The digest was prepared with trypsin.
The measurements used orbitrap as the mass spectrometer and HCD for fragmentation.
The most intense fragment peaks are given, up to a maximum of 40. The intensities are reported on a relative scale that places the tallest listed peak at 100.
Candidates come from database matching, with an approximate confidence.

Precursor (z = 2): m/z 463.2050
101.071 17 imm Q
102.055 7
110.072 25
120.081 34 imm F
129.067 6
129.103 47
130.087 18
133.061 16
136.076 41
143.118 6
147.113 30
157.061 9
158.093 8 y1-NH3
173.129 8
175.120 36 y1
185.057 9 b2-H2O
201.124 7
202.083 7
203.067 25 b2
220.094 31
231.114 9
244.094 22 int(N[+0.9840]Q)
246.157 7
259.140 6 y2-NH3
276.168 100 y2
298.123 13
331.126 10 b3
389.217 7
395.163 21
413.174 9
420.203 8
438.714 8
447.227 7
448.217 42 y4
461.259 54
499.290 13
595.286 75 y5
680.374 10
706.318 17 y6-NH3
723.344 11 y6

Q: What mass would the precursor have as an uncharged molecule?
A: First m/z − 1.00728, then × 2: 924.395 Da.

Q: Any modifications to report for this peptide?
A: Yes, it carries deamidation on N2.

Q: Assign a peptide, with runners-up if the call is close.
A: SN[+0.9840]QFGDTR (98%)